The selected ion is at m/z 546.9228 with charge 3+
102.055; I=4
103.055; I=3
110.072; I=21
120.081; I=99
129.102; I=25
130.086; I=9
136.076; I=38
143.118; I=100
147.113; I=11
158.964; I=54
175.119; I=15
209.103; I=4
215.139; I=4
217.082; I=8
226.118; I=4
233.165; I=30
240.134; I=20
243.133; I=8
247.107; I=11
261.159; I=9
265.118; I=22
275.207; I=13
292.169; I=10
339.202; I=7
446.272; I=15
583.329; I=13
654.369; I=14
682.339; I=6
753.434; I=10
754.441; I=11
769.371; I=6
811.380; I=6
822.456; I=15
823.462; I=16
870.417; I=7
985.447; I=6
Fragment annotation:
- y1+, 147.11
- y2+, 275.21
- y5+, 682.34
- y6+, 769.37
- y7+, 870.42
- y8+, 985.45
- b2+, 261.16
- y1-H2O+, 129.10
- y1-NH3+, 130.09
- a2+, 233.17
- imm E, 102.06
- imm F, 120.08
- imm Y, 136.08
Proposed peptide: FLEYTDTSYEDKK
Confidence: very high
Other candidates: n/a
Chemical formula: C74H107N15O27; Error: +0.3 ppm; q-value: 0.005; Precursor neutral mass: 1637.747 Da; Peptide ends: one end was not made by the enzyme

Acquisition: The sample was obtained from Rattus norvegicus. Sample details: method: nanoLC-MS/MS, data-dependent acquisition, label-free. The sample was digested using trypsin.